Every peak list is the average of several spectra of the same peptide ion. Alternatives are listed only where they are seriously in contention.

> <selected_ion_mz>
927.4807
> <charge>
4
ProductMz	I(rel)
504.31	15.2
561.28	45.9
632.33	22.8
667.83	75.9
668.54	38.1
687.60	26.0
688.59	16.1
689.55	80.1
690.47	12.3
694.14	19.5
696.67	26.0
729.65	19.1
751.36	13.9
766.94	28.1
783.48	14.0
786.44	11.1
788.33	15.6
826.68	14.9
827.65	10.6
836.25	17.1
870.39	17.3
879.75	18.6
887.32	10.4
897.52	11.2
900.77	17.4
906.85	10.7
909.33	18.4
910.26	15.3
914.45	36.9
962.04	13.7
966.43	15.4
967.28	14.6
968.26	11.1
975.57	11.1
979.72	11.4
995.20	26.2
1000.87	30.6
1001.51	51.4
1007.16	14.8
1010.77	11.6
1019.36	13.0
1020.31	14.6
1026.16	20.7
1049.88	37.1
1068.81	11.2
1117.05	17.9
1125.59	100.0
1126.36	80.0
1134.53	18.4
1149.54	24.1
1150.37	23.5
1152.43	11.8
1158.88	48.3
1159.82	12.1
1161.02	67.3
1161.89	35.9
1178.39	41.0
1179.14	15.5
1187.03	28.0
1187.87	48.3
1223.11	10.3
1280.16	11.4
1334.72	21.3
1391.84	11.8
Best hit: [iTRAQ8plex]-GILVSC[Carbamidomethyl]SAGNAGPSSSSLSNVAPWITTVGAGTLDR (confidence 90%)
Chemical formula: C151[13C]7H260N45[15N]O54S
Intensity explained: 40%
Backbone bonds with an ion: 15 of 34
Protein's organism: Arabidopsis thaliana
Residues whose order the peaks leave open: G1-V4, S5-G9, P13-S16, S17-L18, N20-V21, P23-T27, T32-R35
Annotation: 1125.59 b21²⁺, 689.55 y7, 1161.02 b22²⁺, 1158.88 y23²⁺, 561.28 y5, 1187.03 y24²⁺, 687.60 b4, 1149.54 b9, 632.33 y6, 1334.72 b11, 694.14 y13²⁺, 729.65 y14²⁺, 879.75 y17²⁺, 836.25 y16²⁺, 788.33 y8, 504.31 y4, 1019.36 b19²⁺, 690.47 y7 13C, 1391.84 b12, 979.72 y19²⁺, 975.57 b18²⁺, 1223.11 y25²⁺

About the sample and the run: This sample is of Arabidopsis thaliana origin. Fragmentation type: CID. Fragment masses are of low resolution, good to about 0.5 m/z.